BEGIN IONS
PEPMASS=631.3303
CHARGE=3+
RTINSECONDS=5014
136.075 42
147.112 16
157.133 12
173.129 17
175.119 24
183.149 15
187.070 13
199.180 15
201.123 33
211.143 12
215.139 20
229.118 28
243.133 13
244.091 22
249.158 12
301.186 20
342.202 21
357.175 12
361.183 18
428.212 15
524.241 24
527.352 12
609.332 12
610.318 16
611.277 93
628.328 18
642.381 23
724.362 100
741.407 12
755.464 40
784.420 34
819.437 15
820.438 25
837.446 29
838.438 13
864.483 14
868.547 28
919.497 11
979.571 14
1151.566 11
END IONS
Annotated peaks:
mz,ion
175.119,y1 +R
361.183,y3 +GE
524.241,y4 +Y
611.277,y5 +S
724.362,y6 +L
837.446,y7 +L
1151.566,y10 +ADQ
243.133,b2 +LE
357.175,b3 +N
428.212,b4 +A
628.328,b6 +SL
741.407,b7 +L
819.437,y7-18
610.318,b6-18
215.139,a2
173.129,int(SL-28)
187.070,int(AD)
201.123,int(SL)
244.091,int(EN)
136.075,Imm-Y
Ranked matches:
- LENASLLADQLLSYGER | very high, 99%
Modified residues: none
Monoisotopic mass: 1890.9687 Da
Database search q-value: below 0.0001
From protein: Uncharacterized protein (A0A7M7LJE6)
Position in protein: 1225-1241
Precursor neutral mass: 1890.969 Da
Further peaks fit a co-eluting peptide: AIKNEIDIQLLDLLGPK [z=3] - y1 147.112, y3 301.186, y5 527.352, y6 642.381, y7 755.464, b7 784.420, y8 868.547

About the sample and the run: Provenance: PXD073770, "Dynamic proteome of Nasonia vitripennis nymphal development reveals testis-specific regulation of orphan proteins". The sample originates from Nasonia vitripennis. Enzyme: trypsin. Instrument = Q Exactive HF.